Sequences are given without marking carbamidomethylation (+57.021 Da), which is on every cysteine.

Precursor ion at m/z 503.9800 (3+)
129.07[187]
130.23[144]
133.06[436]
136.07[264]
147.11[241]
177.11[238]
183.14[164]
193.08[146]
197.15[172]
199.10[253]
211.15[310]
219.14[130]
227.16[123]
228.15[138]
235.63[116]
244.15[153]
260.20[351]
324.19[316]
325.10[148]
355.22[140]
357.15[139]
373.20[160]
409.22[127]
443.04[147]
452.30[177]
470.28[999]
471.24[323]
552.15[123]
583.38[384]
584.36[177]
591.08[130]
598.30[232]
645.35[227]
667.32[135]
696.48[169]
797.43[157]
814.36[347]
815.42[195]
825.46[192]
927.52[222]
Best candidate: KIINESEILPIIK
Estimated probability: 0.99
Modifications: none; Precursor error: +0.3 ppm; Share of listed intensity explained: 53%; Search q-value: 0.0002; Source protein: Capsular polysaccharide biosynthesis protein-like (Tery_3136, Q10ZQ8); Organism: Trichodesmium erythraeum; Precursor neutral mass: 1508.918 Da
Peak annotations:
- y1 +K, 147.11
- y2 +I, 260.20
- y3 +I, 373.20
- y4 +P, 470.28
- y5 +L, 583.38
- y6 +I, 696.48
- y7 +E, 825.46
- b3 +KII, 355.22
- b5 +NE, 598.30
- b7 +SE, 814.36
- b8 +I, 927.52
- y1-H2O, 129.07
- b6-H2O, 667.32
- y4²⁺ or b4²⁺, 235.63
- y4-H2O or b4-NH3, 452.30
- y4 13C, 471.24
- y5 13C, 584.36
- b7 13C, 815.42

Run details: Sample species: Trichodesmium erythraeum IMS101. Conditions of this sample: strain: IMS101. Protease for the digest: trypsin. MS used: Orbitrap Fusion. The fragment scans are low resolution (about ±0.5 m/z).